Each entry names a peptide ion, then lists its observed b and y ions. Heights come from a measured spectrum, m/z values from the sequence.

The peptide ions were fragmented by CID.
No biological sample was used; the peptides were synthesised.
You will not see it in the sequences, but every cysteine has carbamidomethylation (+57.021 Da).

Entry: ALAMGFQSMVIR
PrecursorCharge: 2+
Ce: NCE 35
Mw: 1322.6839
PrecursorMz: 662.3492
m/z,Height [%],Annotation
256.166,18,b3
288.203,15,y2
387.206,30,b4
440.739,1,y7(2+)
444.228,8,b5
469.250,2,y8(2+)
518.312,15,y4
534.770,37,y9(2+)
570.289,81,y10(2+)
591.296,18,b6
605.344,40,y5
626.831,8,y11(2+)
719.354,15,b7
733.403,38,y6
806.387,10,b8
880.471,33,y7
937.492,100,y8
1036.495,17,b10
1068.533,28,y9
1139.570,16,y10
1149.579,15,b11

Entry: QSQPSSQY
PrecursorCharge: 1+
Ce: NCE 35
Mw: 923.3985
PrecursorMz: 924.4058
m/z,Height [%],Annotation
310.140,1,y2
344.156,1,b3
397.172,2,y3
528.241,5,b5
581.257,100,y5
615.273,6,b6
709.315,17,y6
743.332,24,b7

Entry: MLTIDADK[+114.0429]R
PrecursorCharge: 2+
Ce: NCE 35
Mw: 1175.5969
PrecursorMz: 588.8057
m/z,Height [%],Annotation
175.119,2,y1
245.132,20,b2
302.164,2,y4(2+)
346.180,25,b3
359.678,2,y5(2+)
416.220,3,y6(2+)
417.257,85,y2
459.264,6,b4
466.743,63,y7(2+)
501.750,1,b8(2+)
523.285,13,y8(2+)
532.284,26,y3
574.291,20,b5
603.321,31,y4
645.328,4,b6
718.348,100,y5
760.355,36,b7
831.432,44,y6
932.480,70,y7
1002.492,6,b8
1045.564,3,y8

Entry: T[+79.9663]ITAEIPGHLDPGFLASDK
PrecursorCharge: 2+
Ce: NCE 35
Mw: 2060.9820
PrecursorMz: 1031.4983
m/z,Height [%],Annotation
533.293,1,y5
596.233,5,b5
663.310,2,b12(2+)
677.344,7,y13(2+)
680.361,4,y6
709.317,2,b6
733.886,10,y14(2+)
737.383,1,y7
765.355,4,b14(2+)
821.897,2,b15(2+)
833.925,7,y16(2+)
834.436,100,y8
863.391,1,b8
884.449,19,y17(2+)
900.932,3,b17(2+)
940.991,13,y18(2+)
949.463,9,y9
958.445,1,b18(2+)
1000.450,9,b9
1062.547,3,y10
1113.534,5,b10
1199.605,2,y11
1228.561,24,b11
1256.627,3,y12
1353.680,64,y13
1466.764,7,y14
1595.806,2,y15

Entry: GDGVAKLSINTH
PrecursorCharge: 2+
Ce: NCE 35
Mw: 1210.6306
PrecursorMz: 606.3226
m/z,Height [%],Annotation
230.077,14,b3
257.124,33,y2
329.146,24,b4
364.701,5,b8(2+)
371.167,33,y3
400.183,29,b5
442.253,52,y8(2+)
484.251,38,y4
491.788,29,y9(2+)
528.278,19,b6
528.788,29,b11(2+)
571.283,100,y5
577.812,29,y11(2+)
641.362,48,b7
684.367,86,y6
728.394,29,b8
812.462,52,y7
841.478,14,b9
883.500,48,y8
955.521,14,b10
1039.589,43,y10
1056.568,14,b11

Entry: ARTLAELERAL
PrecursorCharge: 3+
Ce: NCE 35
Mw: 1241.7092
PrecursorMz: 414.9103
m/z,Height [%],Annotation
132.102,3,y1
203.139,2,y2
228.146,1,b2
244.645,3,y4(2+)
257.161,16,b5(2+)
301.187,67,y5(2+)
321.682,56,b6(2+)
329.193,2,b3
359.240,17,y3
365.708,14,y6(2+)
378.224,73,b7(2+)
401.227,5,y7(2+)
442.277,22,b4
488.283,100,y4
513.314,26,b5
520.796,7,b9(2+)
556.315,23,b10(2+)
601.367,42,y5
642.357,44,b6
730.409,5,y6
755.441,3,b7

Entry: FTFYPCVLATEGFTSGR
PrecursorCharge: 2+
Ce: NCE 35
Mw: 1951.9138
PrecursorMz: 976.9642
m/z,Height [%],Annotation
396.192,4,b3
420.220,4,y4
559.255,6,b4
567.289,2,y5
624.310,12,y6
697.840,18,y13(2+)
753.353,9,y7
779.372,18,y14(2+)
816.339,1,b6
852.906,5,y15(2+)
854.400,17,y8
915.407,6,b7
925.437,24,y9
1028.491,6,b8
1038.521,20,y10
1099.528,5,b9
1137.590,5,y11
1200.576,2,b10
1297.620,5,y12
1329.618,3,b11
1386.640,1,b12
1394.673,100,y13
1533.708,3,b13
1557.737,6,y14
1634.756,1,b14
1704.805,1,y15